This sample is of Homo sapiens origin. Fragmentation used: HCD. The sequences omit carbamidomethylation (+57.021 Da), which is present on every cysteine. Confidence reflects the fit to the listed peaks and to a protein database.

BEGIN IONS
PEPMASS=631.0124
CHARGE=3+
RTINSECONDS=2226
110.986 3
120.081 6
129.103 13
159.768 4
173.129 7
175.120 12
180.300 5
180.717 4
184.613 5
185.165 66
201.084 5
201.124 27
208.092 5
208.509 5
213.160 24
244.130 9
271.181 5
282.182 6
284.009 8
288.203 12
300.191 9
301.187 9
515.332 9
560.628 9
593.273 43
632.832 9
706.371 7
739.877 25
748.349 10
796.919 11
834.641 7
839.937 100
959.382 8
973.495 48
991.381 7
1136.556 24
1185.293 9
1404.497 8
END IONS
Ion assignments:
y1 +R 175.120
y2 +I 288.203
y6 748.349
y8 +PK 973.495
y9 +Y 1136.556
y10^2 +K 632.832
y12^2 +VD 739.877
y14^2 +SL 839.937
b2 +VI 213.160
b3 +S 300.191
y4-NH3^2 244.130
b3-H2O 282.182
a2 185.165
internal-IS-CO 173.129
internal-IS 201.124
Call: VISLVDKYPKEDSEIR [0.99]
Matched intensity: 66%; Bonds covered: 9 of 15; Source protein: Ketohexokinase (KHK, P50053); Residues: 16-31; Neutral mass: 1890.015 Da; Residues whose order the peaks leave open: V1-I2, V5-D6, P9-K10, E11-E14